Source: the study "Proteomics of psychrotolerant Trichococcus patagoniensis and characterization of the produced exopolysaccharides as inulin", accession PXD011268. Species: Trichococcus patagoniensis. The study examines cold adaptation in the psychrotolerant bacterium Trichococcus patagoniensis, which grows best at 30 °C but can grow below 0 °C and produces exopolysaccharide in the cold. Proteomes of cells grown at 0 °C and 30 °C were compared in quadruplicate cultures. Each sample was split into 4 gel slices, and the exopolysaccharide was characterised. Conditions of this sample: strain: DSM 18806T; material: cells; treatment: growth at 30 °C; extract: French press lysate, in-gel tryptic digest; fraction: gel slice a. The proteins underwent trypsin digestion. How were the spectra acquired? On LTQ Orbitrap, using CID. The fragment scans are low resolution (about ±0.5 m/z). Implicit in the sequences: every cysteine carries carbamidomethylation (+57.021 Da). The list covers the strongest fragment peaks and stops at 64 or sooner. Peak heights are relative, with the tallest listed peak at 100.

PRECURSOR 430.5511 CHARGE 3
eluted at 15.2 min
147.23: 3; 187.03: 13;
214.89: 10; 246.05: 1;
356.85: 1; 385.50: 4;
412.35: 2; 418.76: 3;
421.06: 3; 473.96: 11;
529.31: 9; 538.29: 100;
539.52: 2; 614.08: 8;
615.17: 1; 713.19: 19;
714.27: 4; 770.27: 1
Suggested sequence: DVETDAALGDRK (good)
PTMs: none | Chemical formula: C52H88N16O22 | Monoisotopic mass: 1288.6259 Da | Mass error: +4.3 ppm | Backbone bonds with an ion: 3 of 11 | Taxon: Trichococcus patagoniensis | Precursor neutral mass: 1288.631 Da
Peak annotations: y1 at 147.23, a2 at 187.03, y9++ at 473.96, y10-H2O++ at 529.31, y10++ at 538.29